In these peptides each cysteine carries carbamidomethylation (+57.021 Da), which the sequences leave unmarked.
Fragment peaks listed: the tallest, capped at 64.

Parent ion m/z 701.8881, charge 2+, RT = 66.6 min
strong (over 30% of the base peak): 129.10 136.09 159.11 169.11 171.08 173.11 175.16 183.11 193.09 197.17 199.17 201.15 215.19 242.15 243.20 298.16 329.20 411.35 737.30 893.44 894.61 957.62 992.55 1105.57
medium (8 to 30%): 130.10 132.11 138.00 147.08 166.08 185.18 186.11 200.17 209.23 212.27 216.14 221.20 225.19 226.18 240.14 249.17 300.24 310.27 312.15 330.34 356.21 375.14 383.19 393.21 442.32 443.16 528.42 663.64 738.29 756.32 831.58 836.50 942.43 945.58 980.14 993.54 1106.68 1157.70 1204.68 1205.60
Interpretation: TPVIVGVGQFTER (confidence 99%)
Mods: none | Molecular formula: C63H103N17O19 | Error: +0.0 ppm | Matched intensity: 34% | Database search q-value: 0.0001 | Taxon: Mycolicibacterium smegmatis
Labelled peaks: {"a2": 171.08, "y1": 175.16, "b2": 199.17, "b3": 298.16, "a4": 383.19, "b4-H2O": 393.21, "b4": 411.35, "y6": 737.30, "y6 13C": 738.29, "y7": 836.50, "y8": 893.44, "y8 13C": 894.61, "y9": 992.55, "y9 13C": 993.54, "y10": 1105.57, "y10 13C": 1106.68, "y11": 1204.68, "y11 13C": 1205.60}

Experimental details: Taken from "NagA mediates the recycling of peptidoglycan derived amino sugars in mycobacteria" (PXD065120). Sample origin: Mycolicibacterium smegmatis. Sample conditions: material: whole cells; medium: Middlebrook 7H9; time: mid-exponential phase (OD600 0.8); genotype: wild type. Protein digestion was performed with trypsin. Mass spectrometer: Orbitrap Fusion. Fragment tolerance: 0.5 m/z.